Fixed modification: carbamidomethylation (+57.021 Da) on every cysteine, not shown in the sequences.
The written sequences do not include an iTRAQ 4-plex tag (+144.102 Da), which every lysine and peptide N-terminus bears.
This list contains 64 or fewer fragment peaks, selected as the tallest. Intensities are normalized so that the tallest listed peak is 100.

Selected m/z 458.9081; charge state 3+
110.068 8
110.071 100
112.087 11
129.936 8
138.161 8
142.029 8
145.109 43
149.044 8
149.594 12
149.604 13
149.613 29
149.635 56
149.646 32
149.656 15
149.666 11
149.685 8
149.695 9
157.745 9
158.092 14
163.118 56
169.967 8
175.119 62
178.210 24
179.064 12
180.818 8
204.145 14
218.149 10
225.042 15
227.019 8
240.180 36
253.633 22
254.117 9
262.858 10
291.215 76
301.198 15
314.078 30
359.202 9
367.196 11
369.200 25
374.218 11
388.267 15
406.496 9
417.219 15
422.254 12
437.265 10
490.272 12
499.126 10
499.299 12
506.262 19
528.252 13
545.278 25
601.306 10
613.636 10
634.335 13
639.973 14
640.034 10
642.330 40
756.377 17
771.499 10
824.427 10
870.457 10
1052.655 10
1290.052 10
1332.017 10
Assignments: y1 175.119; y3 417.219; y4 545.278; y5 642.330; y6 756.377; b2 369.200; b3 506.262; b3^2 253.633; b5^2 367.196; y1-17 158.092; y4-17 528.252; a1 204.145; immonium H 110.071; immonium R-17 112.087; cleaved tag 145.109
Rank 1: SHHLNPQQNR
Probability: 99%
Mass error: -0.7 ppm | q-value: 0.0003 | From protein: Cation channel sperm-associated protein 1 (Catsper1, Q91ZR5) | Location: 166-175 | Taxon: Mus musculus | Neutral mass: 1373.702 Da | Stretches of unproven order: S1-H2, Q8-N9

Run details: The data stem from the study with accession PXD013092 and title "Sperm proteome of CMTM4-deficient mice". The material is from Mus musculus. Sample details: material: sperm; itraq mix: Cmtm4 knockout and wild type. The peptides result from digestion with trypsin. What were the spectra measured on? Q Exactive.